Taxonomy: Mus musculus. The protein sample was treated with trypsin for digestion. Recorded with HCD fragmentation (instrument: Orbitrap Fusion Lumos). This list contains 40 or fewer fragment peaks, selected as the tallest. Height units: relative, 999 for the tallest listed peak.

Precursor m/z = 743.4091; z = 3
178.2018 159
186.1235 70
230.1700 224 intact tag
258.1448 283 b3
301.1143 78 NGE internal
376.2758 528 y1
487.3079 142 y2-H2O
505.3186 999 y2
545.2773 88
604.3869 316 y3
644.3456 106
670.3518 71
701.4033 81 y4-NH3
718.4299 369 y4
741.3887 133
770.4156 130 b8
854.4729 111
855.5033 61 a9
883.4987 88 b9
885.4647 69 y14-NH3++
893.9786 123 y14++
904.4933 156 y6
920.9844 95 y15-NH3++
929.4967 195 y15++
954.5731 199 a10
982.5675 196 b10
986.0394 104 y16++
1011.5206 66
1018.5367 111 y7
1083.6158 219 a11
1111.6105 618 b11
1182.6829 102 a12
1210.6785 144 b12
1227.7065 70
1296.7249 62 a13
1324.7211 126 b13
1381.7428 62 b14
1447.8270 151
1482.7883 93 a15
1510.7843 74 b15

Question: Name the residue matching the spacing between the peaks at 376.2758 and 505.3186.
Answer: Difference 129.0428, in line with glutamate (E) (residue mass 129.0426).

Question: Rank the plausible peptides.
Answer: SGLLAGDRLVEVNGENVEK(tmt), probability 0.99

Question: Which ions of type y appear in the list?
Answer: y1, y2, y3, y4, y6, y7, y14, y15 and y16.

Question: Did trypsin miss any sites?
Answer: No cut occurred after R8, so the count is 1.

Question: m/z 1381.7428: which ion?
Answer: m/z 1381.7428 is due to b14, that is, the first 14 residues (SGLLAGDRLVEVNG), charge 1+.

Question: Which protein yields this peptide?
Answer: Na(+)/H(+) exchange regulatory cofactor NHE-RF1 (Nherf1, P70441), residues 51 to 69; it is shared, with other genes numbering 1.